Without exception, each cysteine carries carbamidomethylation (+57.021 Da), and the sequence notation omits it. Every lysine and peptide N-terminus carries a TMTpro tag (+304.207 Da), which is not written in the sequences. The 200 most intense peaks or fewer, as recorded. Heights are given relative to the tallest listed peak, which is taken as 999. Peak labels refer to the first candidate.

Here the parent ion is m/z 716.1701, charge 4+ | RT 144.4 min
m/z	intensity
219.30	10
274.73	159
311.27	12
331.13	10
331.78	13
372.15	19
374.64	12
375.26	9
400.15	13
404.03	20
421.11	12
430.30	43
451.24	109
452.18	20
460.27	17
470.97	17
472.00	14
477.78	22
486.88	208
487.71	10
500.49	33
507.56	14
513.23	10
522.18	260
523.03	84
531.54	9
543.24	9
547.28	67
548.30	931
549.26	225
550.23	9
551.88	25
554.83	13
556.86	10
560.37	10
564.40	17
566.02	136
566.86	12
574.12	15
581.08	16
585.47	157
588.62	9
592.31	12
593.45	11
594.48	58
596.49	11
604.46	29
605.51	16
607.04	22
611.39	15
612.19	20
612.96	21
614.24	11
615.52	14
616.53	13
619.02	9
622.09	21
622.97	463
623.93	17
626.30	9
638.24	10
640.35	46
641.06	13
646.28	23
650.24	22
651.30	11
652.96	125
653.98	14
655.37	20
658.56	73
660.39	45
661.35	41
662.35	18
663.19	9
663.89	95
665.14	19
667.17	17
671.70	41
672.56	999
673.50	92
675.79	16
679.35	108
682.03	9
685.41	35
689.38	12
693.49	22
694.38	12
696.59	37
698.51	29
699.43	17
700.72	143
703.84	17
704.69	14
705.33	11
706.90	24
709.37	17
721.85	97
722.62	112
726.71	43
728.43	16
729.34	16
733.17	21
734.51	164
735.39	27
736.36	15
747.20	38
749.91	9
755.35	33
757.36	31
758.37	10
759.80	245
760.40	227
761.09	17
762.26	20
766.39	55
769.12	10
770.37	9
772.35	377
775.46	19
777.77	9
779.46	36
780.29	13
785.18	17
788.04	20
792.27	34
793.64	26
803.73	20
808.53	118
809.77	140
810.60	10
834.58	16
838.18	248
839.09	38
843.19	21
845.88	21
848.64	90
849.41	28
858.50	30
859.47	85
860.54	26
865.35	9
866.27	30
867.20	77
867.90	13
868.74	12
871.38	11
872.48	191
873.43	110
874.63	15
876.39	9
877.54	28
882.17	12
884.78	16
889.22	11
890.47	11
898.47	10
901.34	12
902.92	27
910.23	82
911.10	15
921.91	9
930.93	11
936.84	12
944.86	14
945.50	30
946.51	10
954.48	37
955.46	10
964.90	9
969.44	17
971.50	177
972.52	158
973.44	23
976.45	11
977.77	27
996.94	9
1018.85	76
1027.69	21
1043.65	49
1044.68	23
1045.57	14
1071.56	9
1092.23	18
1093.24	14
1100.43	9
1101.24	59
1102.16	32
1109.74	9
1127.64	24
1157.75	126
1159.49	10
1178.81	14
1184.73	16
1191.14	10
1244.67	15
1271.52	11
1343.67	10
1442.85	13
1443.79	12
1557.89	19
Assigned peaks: 274.73 y2²⁺, 451.24 y1, 452.18 y1 iso1, 486.88 b6²⁺, 548.30 y2, 549.26 y2 iso1, 566.02 b8²⁺, 604.46 y8²⁺, 622.97 b10²⁺, 652.96 y9²⁺, 660.39 b3, 672.56 b11²⁺, 721.85 b12²⁺, 759.80 y11²⁺, 779.46 b13²⁺, 808.53 y4, 809.77 y12²⁺, 838.18 y13²⁺, 859.47 b5, 860.54 b5 iso1, 877.54 b15²⁺, 910.23 y15²⁺, 945.50 y16²⁺, 954.48 b6-H2O, 955.46 b6-H2O iso1, 1027.69 b18²⁺, 1043.65 b7, 1044.68 b7 iso1, 1101.24 b19²⁺, 1157.75 b20²⁺
Likeliest peptide: LLEAQIASGGVVDPVNSVFLPK
Probability: 99%
Modifications: only the fixed ones | Theoretical neutral mass: 2860.6559 Da | Bonds covered: 16 of 21 | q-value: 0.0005 | Source protein: Desmoplakin (DSP, P15924) | Protein positions: 2124-2145 | Organism: Homo sapiens | Measured neutral mass: 2860.651 Da

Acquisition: The sample is from Homo sapiens. The proteins underwent trypsin digestion. Tandem mass spectra were obtained on Orbitrap Fusion by means of CID fragmentation. Fragments were measured at unit resolution, so match them within 0.5 m/z.